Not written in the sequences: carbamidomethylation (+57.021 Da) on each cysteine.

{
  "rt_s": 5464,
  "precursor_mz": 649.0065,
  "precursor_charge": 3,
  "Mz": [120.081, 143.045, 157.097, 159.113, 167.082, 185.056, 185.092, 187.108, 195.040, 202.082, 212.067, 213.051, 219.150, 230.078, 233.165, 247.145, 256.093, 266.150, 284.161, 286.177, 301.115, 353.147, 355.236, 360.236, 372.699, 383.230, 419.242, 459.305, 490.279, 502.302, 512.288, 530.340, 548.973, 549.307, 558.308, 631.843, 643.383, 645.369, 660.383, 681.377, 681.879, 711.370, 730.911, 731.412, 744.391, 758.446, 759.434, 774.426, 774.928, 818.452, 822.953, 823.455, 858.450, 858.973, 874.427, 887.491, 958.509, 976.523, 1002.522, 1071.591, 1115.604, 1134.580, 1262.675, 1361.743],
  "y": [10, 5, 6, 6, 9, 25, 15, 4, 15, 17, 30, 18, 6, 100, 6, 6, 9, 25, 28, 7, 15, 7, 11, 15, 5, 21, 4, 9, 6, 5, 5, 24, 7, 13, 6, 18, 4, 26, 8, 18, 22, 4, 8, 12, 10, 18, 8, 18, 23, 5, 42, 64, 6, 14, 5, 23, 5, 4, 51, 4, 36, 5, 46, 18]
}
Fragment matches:
ion	m/z
y3	360.236
y4	459.305
y5	530.340
y6	645.369
y8	887.491
y9	1002.522
y10	1115.604
y10++	558.308
y11	1262.675
y11++	631.843
y12	1361.743
y12++	681.377
y13++	730.911
y14++	774.426
y15++	822.953
y15+++	548.973
b2	230.078
b3	301.115
y10-H2O++	549.307
b2-H2O	212.067
b2-NH3	213.051
a2	202.082
VG internal	157.097
SV-CO internal	159.113
PS-H2O internal	167.082
PS internal	185.092
SV internal	187.108
VF-CO internal	219.150
VF internal	247.145
PSV-H2O internal	266.150
PSV internal	284.161
SVV internal	286.177
PSVV internal	383.230
PSVVFI internal	643.383
imm. F	120.081
y12++ isotope	681.879
y13++ isotope	731.412
y14++ isotope	774.928
y15++ isotope	823.455
Best match: DNAPSVVFIDELDAVGRK
Reliability: firm, 99%
PTMs: none
Molecular formula: C85H137N23O29
Calculated mass: 1943.9953 Da
Share of listed intensity explained: 81%
Backbone bonds with an ion: 13 of 17
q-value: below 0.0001
Protein match: Inactive ATP-dependent zinc metalloprotease FTSHI 2 (KIW84_058165, A0A9D5APW6)
Position in protein: 515-532
Precursor neutral mass: 1943.998 Da
Probably mixed in: DPNATVIM[Oxidation]LGTGTGIAPFR, charge 3, m/z 649.67; its peaks: y3 419.242, y4 490.279, y6 660.383, b7 711.370, y8 818.452, y10 976.523

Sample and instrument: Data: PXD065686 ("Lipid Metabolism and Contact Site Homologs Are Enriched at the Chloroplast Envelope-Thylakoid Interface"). Biological source: Lathyrus oleraceus. Conditions of this sample: material: chloroplast membrane fraction; extract: sucrose gradient membrane fraction, in-gel tryptic digest. The protein sample was treated with trypsin for digestion. The spectra were recorded on Orbitrap Eclipse.